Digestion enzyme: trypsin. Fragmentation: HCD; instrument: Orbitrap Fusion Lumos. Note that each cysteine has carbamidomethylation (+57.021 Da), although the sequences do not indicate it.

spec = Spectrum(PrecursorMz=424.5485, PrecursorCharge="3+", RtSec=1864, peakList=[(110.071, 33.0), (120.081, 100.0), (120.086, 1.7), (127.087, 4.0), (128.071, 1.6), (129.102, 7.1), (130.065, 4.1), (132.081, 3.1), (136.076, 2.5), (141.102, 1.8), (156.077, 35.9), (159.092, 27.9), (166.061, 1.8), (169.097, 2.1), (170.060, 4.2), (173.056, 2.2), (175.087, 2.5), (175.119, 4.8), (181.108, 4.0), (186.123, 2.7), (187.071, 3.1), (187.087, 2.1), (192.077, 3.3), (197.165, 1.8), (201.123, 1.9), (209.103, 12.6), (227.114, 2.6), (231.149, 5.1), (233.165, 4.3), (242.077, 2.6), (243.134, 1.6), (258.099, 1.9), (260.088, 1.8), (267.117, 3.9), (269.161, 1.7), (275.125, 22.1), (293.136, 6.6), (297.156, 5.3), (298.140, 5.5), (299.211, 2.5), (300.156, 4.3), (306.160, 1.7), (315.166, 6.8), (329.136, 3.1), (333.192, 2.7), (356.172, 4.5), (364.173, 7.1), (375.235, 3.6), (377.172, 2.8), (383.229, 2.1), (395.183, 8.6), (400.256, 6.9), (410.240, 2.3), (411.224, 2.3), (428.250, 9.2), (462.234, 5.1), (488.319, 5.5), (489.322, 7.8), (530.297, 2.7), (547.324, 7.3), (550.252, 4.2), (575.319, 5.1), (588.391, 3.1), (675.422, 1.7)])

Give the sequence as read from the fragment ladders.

The 3+ precursor at m/z 424.5485 corresponds to a neutral mass of 1270.624 Da.

y ladder, read from the C-terminal end, beginning with water plus a proton (19.018):
y1 156.077: +137.059 = H
y2 293.136: +137.059 = H
y3 364.173: +71.037 = A
y4 550.252: +186.079 = W
MH+ minus the last y ion: 721.38 = a gap that this step does not resolve

For the b series, read from the N-terminus and start from a proton (1.007):
b2 186.123: +185.116 = a gap consistent with G + K
b3 315.166: +129.043 = E
b4 428.250: +113.084 = L/I
b5 575.319: +147.069 = F

Given the precursor mass, the b ion at 575.319 and the y ion at 550.252 break bonds that are 147.07 apart: F

Putting the steps together: [185.116]ELFFWAHH. This is not a full sequence. L = Leu or Ile.

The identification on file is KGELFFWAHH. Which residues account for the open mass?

Gap 185.116 -> KG (185.116)
The peptide's calculated mass is 1270.625 Da.

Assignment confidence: 99%
Labelled peaks:
120.08  imm F
156.08  y1
110.07  imm H
159.09  imm W
275.13  y2-H2O
209.10  int. AH
428.25  b4
395.18  int. WAH
547.32  a5
364.17  y3
400.26  a4
315.17  b3
293.14  y2
298.14  b3-NH3
297.16  b3-H2O
575.32  b5
300.16  int. GEL
550.25  y4
181.11  int. AH-CO
187.07  int. GE
186.12  b2
411.22  b4-NH3
410.24  b4-H2O
169.10  b2-NH3
243.13  int. EL